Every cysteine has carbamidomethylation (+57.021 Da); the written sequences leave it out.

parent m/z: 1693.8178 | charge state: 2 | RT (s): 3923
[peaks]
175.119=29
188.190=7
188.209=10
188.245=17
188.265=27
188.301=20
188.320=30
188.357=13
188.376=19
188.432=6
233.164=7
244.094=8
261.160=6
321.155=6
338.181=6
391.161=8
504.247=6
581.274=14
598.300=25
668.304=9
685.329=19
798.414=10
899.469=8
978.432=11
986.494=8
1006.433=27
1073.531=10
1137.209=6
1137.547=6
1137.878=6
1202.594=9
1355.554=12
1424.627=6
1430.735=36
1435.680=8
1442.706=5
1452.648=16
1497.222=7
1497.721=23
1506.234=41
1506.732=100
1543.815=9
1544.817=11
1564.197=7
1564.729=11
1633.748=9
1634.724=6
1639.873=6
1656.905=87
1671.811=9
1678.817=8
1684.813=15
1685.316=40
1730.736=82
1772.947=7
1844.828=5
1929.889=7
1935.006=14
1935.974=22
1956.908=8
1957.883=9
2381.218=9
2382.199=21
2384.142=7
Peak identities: 175.119 y1; 233.164 a2; 244.094 internal DQ; 261.160 b2; 321.155 y2-NH3; 338.181 y2; 391.161 internal FDQ; 504.247 b4; 581.274 y4-NH3; 598.300 y4; 668.304 y5-NH3; 685.329 y5; 798.414 y6; 899.469 y7; 978.432 a8; 986.494 y8; 1006.433 b8; 1073.531 y9; 1430.735 y12; 1452.648 b12; 1497.222 y25-H2O^2; 1497.721 y25-NH3^2; 1506.234 y25^2; 1506.732 y25^2+i; 1543.815 y13; 1544.817 y13+i; 1639.873 y14-NH3; 1656.905 y14; 1684.813 prec-H2O^2; 1685.316 prec-NH3^2; 1730.736 b14; 1935.006 y16; 1956.908 b16; 2381.218 y20; 2384.142 b20-NH3
Candidate peptides: {"LFDQFFGEGLFEYDLLPFLSSTISPYYR + a sodium ion in place of a proton (+21.982 Da) (site open)": 0.90}
Protein: Alpha-crystallin A chain (CRYAA, P02489); Taxon: Homo sapiens; Neutral mass: 3385.621 Da

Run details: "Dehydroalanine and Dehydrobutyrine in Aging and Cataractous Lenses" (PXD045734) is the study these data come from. Derived from Homo sapiens. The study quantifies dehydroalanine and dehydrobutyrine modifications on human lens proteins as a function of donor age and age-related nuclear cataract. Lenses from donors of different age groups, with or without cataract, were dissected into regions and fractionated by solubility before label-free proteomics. Conditions of this sample: material: lens fiber cells; extract: urea-soluble fraction. Digestion was done with trypsin. Fragmentation by HCD; spectra measured on Q Exactive.